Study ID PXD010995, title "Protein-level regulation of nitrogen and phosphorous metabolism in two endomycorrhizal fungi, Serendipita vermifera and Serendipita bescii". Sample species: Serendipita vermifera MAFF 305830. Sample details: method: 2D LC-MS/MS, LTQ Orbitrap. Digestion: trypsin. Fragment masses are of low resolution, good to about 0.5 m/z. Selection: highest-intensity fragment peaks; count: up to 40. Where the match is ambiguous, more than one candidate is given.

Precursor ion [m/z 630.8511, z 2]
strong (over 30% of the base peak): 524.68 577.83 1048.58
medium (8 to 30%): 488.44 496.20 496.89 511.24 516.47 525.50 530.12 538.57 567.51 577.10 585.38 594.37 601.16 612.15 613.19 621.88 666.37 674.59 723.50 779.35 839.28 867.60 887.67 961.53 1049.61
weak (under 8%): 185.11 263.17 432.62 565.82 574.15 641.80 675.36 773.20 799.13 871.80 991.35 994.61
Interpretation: LVGPDLQYVTR [99%]
Monoisotopic mass: 1259.6874 Da
Matched intensity: 46%
Bonds covered: 5 of 10
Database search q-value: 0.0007
Protein: Rds1 protein (M408DRAFT_325877, A0A0C2Y051)
Order not fixed by the main ion series: L1-V2, P4-D5, Y8-R11
Assigned peaks: a2 (185.11); y8^2 (496.20); y9^2 (524.68); y4 (538.57); precursor-H2O^2 (621.88); y5 (666.37); b7 (723.50); y6 (779.35); y8 (991.35); y9 (1048.58); y9 13C (1049.61)